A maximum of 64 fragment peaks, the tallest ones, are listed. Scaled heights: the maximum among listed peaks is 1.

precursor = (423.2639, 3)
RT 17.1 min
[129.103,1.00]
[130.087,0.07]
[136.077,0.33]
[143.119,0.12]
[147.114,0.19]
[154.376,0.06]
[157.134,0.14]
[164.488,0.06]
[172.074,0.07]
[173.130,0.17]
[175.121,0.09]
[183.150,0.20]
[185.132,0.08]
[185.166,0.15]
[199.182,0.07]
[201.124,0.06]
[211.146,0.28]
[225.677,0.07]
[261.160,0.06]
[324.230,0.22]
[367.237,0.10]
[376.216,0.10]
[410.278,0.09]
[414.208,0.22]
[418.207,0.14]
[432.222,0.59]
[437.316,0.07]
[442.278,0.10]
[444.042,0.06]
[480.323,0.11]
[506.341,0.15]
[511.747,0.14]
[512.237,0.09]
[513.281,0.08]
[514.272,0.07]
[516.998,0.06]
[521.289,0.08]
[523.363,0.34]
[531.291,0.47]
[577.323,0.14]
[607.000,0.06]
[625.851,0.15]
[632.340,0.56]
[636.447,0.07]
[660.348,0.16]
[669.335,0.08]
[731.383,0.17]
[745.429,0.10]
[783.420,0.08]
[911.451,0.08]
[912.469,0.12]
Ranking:
1. AKPIIITVGNNK - 0.99
Error: +3.1 ppm
Intensity explained: 51%
Backbone bonds with an ion: 7 of 11
Protein match: ParA family protein (C3Y92_20505, A0A4P6HR68)
Position in protein: 2-13
Order not fixed by the main ion series: A1-I4, G9-N10
Annotation:
129.103 → y1-18
130.087 → y1-17
147.114 → y1
261.160 → y2
324.230 → internal PII
410.278 → b4
414.208 → y4-18
432.222 → y4
437.316 → internal PIII
506.341 → b5-17
523.363 → b5
531.291 → y5
632.340 → y6
636.447 → b6
745.429 → y7

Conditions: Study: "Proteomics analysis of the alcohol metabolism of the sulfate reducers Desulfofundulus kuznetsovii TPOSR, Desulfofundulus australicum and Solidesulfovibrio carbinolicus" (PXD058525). The sample: material: cells; genotype: wild type; treatment: electron donor: methanol; dose: 20 mM; medium: sulfate basal medium with cobalt and vitamin B12; time: mid-exponential phase. The enzyme used for digestion was trypsin. Instrument: Orbitrap Exploris 480 (fragmentation by HCD).